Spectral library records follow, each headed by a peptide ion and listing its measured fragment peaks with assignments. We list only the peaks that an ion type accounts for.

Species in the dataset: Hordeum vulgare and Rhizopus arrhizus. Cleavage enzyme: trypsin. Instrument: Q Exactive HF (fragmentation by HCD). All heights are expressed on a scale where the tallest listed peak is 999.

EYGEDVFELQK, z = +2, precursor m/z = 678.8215
<peaks>
    m/z 101.071 (I 130) imm(Q)
    m/z 102.055 (I 260) a(1)
    m/z 120.081 (I 999) imm(F)
    m/z 130.086 (I 255) y(1)-NH3
    m/z 136.075 (I 613) imm(Y)
    m/z 147.113 (I 329) y(1)
    m/z 187.071 (I 616) internal GE
    m/z 258.144 (I 309) y(2)-NH3
    m/z 265.118 (I 932) a(2)
    m/z 275.102 (I 498) b(2)-H2O
    m/z 275.171 (I 217) y(2)
    m/z 284.088 (I 228) internal GED-H2O
    m/z 293.111 (I 170) b(2)
    m/z 302.098 (I 326) internal GED
    m/z 388.253 (I 326) y(3)
    m/z 517.298 (I 322) y(4)
    m/z 664.363 (I 419) y(5)
    m/z 763.421 (I 165) y(6)
    m/z 878.463 (I 232) y(7)
    m/z 1064.526 (I 326) y(9)
</peaks>
Certainty: 99%

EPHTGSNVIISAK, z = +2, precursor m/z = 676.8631
<peaks>
    m/z 110.072 (I 999) imm(H)
    m/z 129.102 (I 379) y(1)-H2O
    m/z 130.086 (I 210) y(1)-NH3
    m/z 147.113 (I 459) y(1)
    m/z 209.091 (I 71) b(2)-H2O
    m/z 218.149 (I 278) y(2)
    m/z 235.118 (I 243) internal PH
    m/z 239.112 (I 194) internal HT
    m/z 305.182 (I 493) y(3)
    m/z 346.150 (I 181) b(3)-H2O
    m/z 418.267 (I 323) y(4)
    m/z 804.350 (I 286) b(8)-H2O
    m/z 888.518 (I 313) y(9)
    m/z 917.435 (I 223) b(9)-H2O
    m/z 989.570 (I 325) y(10)
    m/z 1126.618 (I 132) y(11)
</peaks>
Certainty: 99%

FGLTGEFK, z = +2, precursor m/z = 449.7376
<peaks>
    m/z 86.097 (I 507) imm(L/I)
    m/z 120.081 (I 999) imm(F)
    m/z 147.113 (I 71) y(1)
    m/z 205.096 (I 87) b(2)
    m/z 294.181 (I 144) y(2)
    m/z 480.246 (I 112) y(4)
    m/z 581.294 (I 117) y(5)
</peaks>
Certainty: 99%

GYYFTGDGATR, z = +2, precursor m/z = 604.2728
<peaks>
    m/z 120.081 (I 78) imm(F)
    m/z 136.075 (I 999) imm(Y)
    m/z 193.097 (I 276) a(2)
    m/z 221.092 (I 102) b(2)
    m/z 404.225 (I 196) y(4)
    m/z 576.271 (I 173) y(6)
    m/z 677.318 (I 236) y(7)
    m/z 824.394 (I 346) y(8)
</peaks>
Certainty: 99%